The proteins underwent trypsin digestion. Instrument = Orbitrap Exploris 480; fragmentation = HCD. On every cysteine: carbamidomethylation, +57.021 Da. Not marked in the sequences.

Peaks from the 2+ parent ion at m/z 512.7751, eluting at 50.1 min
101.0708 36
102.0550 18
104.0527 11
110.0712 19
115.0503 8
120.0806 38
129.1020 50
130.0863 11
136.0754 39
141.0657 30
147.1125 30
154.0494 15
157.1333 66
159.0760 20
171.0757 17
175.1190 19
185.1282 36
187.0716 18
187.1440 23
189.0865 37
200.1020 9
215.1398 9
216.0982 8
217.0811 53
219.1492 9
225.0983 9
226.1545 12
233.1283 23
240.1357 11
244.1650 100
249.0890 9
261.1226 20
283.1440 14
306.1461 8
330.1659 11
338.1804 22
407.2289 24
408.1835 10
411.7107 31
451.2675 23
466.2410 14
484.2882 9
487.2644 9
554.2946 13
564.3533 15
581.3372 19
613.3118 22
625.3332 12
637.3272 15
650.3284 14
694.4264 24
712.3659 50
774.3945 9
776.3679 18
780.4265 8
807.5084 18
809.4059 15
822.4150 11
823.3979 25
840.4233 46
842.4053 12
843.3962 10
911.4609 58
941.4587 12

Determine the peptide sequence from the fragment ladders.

Precursor: m/z 512.7751; charge: 2+; neutral mass: 1023.536 Da.

The y series goes from the C-terminus, and its starting value is water plus a proton (19.018):
y1 147.1125: +128.0947 = K
y2 244.1650: +97.0525 = P
y3 407.2289: +163.0639 = Y
y4 554.2946: +147.0657 = F
y5 625.3332: +71.0386 = A
y6 712.3659: +87.0327 = S
y7 840.4233: +128.0574 = Q
y8 911.4609: +71.0376 = A
From the end of the y ladder to the whole peptide (MH+): 113.08 = L/I

matched_peptide = IAQSAFYPK; calculated_mass = 1023.539 Da. The mass differences alone cannot distinguish L from I.

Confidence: 99%
Peak assignments:
101.0708: imm. Q
120.0806: imm. F
129.1020: y1-H2O
130.0863: y1-NH3
136.0754: imm. Y
141.0657: SA-H2O internal
147.1125: y1
157.1333: a2
159.0760: SA internal
185.1282: b2
200.1020: AQ internal
216.0982: QS internal
226.1545: y2-H2O
233.1283: YP-CO internal
244.1650: y2
261.1226: YP internal
306.1461: SAF internal
407.2289: y3
411.7107: y7-H2O++
554.2946: y4
625.3332: y5
712.3659: y6
822.4150: y7-H2O
823.3979: y7-NH3
840.4233: y7
911.4609: y8